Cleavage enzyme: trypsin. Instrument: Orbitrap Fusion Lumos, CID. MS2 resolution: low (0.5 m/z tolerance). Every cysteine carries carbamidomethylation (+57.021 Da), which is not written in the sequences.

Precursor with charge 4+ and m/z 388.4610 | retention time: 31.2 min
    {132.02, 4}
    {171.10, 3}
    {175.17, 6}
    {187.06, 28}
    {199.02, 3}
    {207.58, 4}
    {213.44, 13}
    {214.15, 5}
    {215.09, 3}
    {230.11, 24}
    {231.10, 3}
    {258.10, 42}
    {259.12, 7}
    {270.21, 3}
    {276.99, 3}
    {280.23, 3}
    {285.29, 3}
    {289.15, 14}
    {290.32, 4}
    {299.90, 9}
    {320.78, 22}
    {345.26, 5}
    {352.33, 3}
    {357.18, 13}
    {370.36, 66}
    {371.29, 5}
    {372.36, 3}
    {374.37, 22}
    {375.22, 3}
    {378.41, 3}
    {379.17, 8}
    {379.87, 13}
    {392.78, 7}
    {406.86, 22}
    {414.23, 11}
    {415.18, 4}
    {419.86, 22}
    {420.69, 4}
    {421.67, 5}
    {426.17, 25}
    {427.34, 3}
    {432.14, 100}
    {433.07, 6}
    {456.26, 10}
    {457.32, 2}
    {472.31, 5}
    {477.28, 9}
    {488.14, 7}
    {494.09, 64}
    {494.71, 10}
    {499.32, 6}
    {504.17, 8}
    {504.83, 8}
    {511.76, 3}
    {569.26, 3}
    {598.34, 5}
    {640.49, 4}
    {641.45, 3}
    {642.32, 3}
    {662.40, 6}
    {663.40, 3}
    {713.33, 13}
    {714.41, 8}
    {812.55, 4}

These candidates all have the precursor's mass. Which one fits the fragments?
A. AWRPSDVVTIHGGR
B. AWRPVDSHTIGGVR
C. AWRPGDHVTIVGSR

Best fit: A

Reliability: firm
Identified fragments: y1 = 175.17; a2 = 230.11; b2 = 258.10; y3 = 289.15; b5++ = 299.90; y6++ = 320.78; b6++ = 357.18; y7++ = 370.36; y11+++ = 379.87; b7++ = 406.86; b3 = 414.23; y8++ = 419.86; y4 = 426.17; y4 iso1 = 427.34; y12+++ = 432.14; b8++ = 456.26; y9++ = 477.28; y13+++ = 494.09; y11++ = 569.26; b5 = 598.34; y6 = 640.49; b6 = 713.33